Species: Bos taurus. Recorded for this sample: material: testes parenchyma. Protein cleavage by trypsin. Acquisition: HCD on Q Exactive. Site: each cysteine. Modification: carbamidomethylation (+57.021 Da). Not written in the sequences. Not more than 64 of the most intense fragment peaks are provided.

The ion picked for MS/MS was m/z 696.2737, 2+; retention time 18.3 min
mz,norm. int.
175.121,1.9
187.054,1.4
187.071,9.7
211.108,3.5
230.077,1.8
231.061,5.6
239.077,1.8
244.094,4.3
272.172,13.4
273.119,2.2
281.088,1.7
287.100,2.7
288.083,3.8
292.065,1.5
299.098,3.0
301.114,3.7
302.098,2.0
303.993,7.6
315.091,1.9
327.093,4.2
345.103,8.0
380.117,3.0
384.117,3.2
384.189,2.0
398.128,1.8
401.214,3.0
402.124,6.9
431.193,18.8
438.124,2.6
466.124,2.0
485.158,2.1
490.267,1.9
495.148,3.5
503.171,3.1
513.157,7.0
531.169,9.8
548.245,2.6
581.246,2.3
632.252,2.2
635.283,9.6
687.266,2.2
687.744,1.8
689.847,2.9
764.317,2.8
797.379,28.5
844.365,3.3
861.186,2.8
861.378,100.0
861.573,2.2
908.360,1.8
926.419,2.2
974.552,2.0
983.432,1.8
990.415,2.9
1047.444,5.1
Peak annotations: 175.12 = y1 | 187.07 = internal-GE | 230.08 = internal-DGG | 231.06 = b2 | 244.09 = internal-GGE | 272.17 = y2 | 287.10 = internal-DGGG | 288.08 = b3 | 301.11 = internal-GGGE | 327.09 = b4-H2O | 345.10 = b4 | 384.12 = b5-H2O | 384.19 = y3-NH3 | 401.21 = y3 | 402.12 = b5 | 431.19 = y7(2+) | 503.17 = a6 | 513.16 = b6-H2O | 531.17 = b6 | 548.25 = y4 | 581.25 = y11(2+) | 635.28 = y5 | 687.27 = precursor-H2O(2+) | 764.32 = y6 | 797.38 = y7-CH4SO | 861.38 = y7 | 926.42 = y8-CH4SO | 990.42 = y8 | 1047.44 = y9
Leading candidate: DDGGGEPESM(ox)EPR
Confidence: 99%
Close rivals: none
Mods: oxidation on M10
Formula: C53H82N16O26S
Intensity explained: 81%
Backbone bonds with an ion: 11 of 12
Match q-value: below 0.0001
Protein's organism: Bos taurus
Order not fixed by the main ion series: none